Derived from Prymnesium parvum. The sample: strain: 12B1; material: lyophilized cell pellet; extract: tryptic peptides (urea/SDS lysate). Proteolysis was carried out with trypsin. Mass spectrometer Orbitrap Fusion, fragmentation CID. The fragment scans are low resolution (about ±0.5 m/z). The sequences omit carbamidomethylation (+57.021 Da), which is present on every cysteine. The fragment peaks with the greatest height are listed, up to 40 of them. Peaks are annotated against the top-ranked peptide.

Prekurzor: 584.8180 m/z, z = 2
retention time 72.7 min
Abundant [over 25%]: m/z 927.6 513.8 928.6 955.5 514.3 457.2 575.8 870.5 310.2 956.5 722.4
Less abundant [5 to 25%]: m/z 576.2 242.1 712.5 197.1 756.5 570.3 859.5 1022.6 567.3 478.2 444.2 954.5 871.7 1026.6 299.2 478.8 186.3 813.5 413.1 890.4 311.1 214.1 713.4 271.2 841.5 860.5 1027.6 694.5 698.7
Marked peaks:
mz,ion
927.6,y9
513.8,y10++
928.6,y9 iso1
457.2,y3
575.8,parent-H2O++
870.5,y8
310.2,y2
242.1,b3
712.5,b9
756.5,y6
570.3,y4
859.5,b10
1022.6,b11
871.7,y8 iso1
1026.6,y10
299.2,b4
813.5,y7
413.1,b6
214.1,a3
713.4,b9 iso1
271.2,a4
841.5,b10-H2O
860.5,b10 iso1
1027.6,y10 iso1
694.5,b9-H2O
Plausible peptides:
  AAVGGGSVLFYK - very high
Elemental formula: C55H85N13O15; Calculated monoisotopic mass: 1167.6288 Da; Error: -6.3 ppm; Intensity explained: 67%; Bond coverage: 9 of 11; Protein match: NAD(P)-binding domain-containing protein (AB1Y20_008835, A0AB34IVP8); Position in protein: 149-160; Organism: Prymnesium parvum; Observed mass: 1167.621 Da